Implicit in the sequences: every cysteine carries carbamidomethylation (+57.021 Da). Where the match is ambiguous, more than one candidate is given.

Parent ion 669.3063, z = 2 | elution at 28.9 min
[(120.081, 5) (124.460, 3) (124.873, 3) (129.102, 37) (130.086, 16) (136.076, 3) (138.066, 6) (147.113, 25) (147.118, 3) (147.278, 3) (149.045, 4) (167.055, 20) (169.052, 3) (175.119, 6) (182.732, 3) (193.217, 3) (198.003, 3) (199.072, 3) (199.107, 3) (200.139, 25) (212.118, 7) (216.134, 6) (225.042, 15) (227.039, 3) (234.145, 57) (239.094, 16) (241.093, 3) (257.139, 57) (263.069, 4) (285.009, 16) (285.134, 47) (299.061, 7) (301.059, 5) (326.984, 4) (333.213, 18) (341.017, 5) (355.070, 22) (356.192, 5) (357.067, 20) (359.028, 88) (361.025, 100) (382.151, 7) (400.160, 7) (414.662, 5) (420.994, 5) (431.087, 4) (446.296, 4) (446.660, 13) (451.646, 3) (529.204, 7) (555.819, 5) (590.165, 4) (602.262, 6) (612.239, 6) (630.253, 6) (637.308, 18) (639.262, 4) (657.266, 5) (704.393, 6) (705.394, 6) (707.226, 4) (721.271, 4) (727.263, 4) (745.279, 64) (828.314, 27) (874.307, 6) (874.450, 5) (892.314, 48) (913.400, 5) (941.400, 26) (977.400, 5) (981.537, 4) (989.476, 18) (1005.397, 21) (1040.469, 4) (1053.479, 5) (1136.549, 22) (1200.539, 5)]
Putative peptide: HFDETDM[Oxidation]LVSK, very strong
Calculated mass: 1336.5969 Da | Explained intensity: 55% | Precursor neutral mass: 1336.598 Da | Stretches of unproven order: none
Peak assignments: y1 147.113 | y2 234.145 | y3 333.213 | y4 446.296 | y9 1053.479 | y10 1200.539 | b2 285.134 | b3 400.160 | b4 529.204 | b5 630.253 | b6 745.279 | b7 892.314 | b7²⁺ 446.660 | b8 1005.397 | y1-H2O 129.102 | y1-NH3 130.086 | y2-H2O 216.134 | y8-CH4SO 874.450 | y9-CH4SO 989.476 | y10-CH4SO 1136.549 | b3-H2O 382.151 | b5-H2O 612.239 | b6-H2O 727.263 | b7-CH4SO 828.314 | b7-H2O 874.307 | b8-CH4SO 941.400 | b9-CH4SO 1040.469 | a2 257.139 | a8 977.400 | precursor-CH4SO²⁺ 637.308 | immonium F 120.081

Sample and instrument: For digestion, trypsin was used. Data were collected on Orbitrap Fusion.